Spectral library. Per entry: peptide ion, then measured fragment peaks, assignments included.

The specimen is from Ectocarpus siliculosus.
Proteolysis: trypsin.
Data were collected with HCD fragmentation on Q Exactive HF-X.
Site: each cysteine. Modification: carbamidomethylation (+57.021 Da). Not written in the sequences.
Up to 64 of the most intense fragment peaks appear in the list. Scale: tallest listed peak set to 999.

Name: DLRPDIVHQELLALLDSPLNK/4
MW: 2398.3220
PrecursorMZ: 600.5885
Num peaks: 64
171.1133 44
173.1280 49
175.1195 74
183.1131 51
183.1494 44 internal PL-CO
185.1285 48 internal LA
199.1808 124 internal LL-CO
201.1235 92 a(2)
202.1080 106
211.1448 54 internal PL
216.1536 70
216.1779 51
227.1755 57 internal LL
228.1344 51 internal LN
229.1187 82 b(2)
244.1297 52 y(2)-NH3
261.1560 199 y(2)
272.1250 112
282.1100 40 internal DSP-H2O
284.1848 48
300.1194 125 internal DSP
302.2655 49
325.1871 91 internal PLN
371.1913 40 internal QEL
413.2019 58 internal LDSP
414.7345 124
450.2523 119
454.2683 52 y(4)-NH3
471.2911 236 y(4)
473.7602 51 b(8)++
474.2559 41
482.2762 69 b(4)
499.2983 64
537.7855 144 b(9)++
544.3205 62
544.7932 48
558.3256 241 y(5)
560.3396 64
588.3135 85
602.3091 671 b(10)++
615.3480 67
644.8538 233
655.3337 78 y(6)-H2O
658.8514 999 b(11)++
673.3451 518 y(6)
693.8957 56
701.3946 144
707.3877 66
715.3907 716 b(12)++
750.9111 640 b(13)++
768.4188 42 y(7)-H2O
775.3946 40
786.4370 252 y(7)
788.4462 293
789.4355 45
793.4420 50
807.4500 78 b(14)++
809.4427 100 b(7)
828.4598 59
872.4959 51
899.5062 121 y(8)
901.5230 120
946.5047 99 b(8)
970.5300 127
Confidence: secure